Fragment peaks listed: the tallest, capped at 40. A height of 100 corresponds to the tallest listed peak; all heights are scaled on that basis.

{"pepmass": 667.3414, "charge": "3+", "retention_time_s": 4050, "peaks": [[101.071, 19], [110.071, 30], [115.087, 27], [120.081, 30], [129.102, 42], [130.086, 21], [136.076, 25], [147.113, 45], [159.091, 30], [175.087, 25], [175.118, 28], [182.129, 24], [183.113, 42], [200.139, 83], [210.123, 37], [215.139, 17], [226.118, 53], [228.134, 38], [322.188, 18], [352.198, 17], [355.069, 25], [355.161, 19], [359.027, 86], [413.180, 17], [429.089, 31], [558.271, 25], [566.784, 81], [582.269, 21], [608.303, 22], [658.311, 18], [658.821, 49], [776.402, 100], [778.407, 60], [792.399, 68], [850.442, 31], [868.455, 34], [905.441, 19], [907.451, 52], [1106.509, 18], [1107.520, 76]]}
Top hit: TLHGLTSASPQEGIEQGFK (90%)
Chemical formula: C87H138N24O30
Calculated monoisotopic mass: 1999.0011 Da
Error: +0.7 ppm
Backbone bonds with an ion: 7 of 18
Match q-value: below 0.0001
Ion assignments: Imm-Q at 101.071; Imm-H at 110.071; Imm-F at 120.081; y1-H2O at 129.102; y1-NH3 at 130.086; y1 at 147.113; b2 at 215.139; b3 at 352.198; int PQE at 355.161; y10-NH3^2 at 558.271; y10^2 at 566.784; y5 at 608.303; y7 at 778.407; b9-H2O at 850.442; b9 at 868.455; y8 at 907.451

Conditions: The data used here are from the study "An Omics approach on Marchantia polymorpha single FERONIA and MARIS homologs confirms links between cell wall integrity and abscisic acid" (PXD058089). Material from Marchantia polymorpha was analysed. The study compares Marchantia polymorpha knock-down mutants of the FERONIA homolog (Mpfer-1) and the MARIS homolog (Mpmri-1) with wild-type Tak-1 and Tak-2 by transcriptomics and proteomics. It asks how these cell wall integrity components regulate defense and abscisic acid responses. Experimental condition: run type: fraction series; material: thallus with rhizoids; pooled conditions: Tak-1, Tak-2, Mpfer-1, Mpmri-1; extract: strong cation exchange fractionation; fraction: SCX fraction 8. Enzyme: trypsin. Instrument used: Q Exactive Plus. Fragmentation used: HCD.